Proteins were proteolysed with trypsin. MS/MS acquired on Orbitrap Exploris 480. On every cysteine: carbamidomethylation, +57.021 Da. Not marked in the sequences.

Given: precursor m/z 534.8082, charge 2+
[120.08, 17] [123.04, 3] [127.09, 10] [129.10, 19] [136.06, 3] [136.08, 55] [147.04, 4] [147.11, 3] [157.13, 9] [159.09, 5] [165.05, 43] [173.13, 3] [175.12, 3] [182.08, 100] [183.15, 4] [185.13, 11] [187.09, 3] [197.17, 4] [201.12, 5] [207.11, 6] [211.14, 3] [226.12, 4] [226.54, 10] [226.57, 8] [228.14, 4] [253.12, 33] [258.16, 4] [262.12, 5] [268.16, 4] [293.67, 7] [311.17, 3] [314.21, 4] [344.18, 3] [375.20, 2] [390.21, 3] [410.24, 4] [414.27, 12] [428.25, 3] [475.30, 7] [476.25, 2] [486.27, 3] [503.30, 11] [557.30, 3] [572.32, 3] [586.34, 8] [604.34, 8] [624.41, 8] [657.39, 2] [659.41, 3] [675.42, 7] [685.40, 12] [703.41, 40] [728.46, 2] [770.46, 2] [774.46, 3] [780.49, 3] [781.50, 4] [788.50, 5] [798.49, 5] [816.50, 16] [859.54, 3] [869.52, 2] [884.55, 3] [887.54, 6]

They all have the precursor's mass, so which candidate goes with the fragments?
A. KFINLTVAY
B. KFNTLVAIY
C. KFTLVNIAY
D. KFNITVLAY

The answer is KFNITVLAY, option D.

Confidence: 0.99
Fragment annotation: imm F = 120.08, imm Y = 136.08, internal-LA-CO = 157.13, internal-TV-CO = 173.13, y1 = 182.08, internal-LA = 185.13, internal-TV = 201.12, internal-NI = 228.14, y2 = 253.12, b2-H2O = 258.16, internal-FN = 262.12, b5-H2O++ = 293.67, internal-ITV = 314.21, internal-FNI = 375.20, b3 = 390.21, internal-NITV = 428.25, a4 = 475.30, internal-FNIT = 476.25, b4-NH3 = 486.27, b4 = 503.30, b5-H2O = 586.34, b5 = 604.34, a6 = 675.42, b6-H2O = 685.40, b6 = 703.41, a7 = 788.50, b7-H2O = 798.49, b7 = 816.50, a8 = 859.54, b8-H2O = 869.52, b8 = 887.54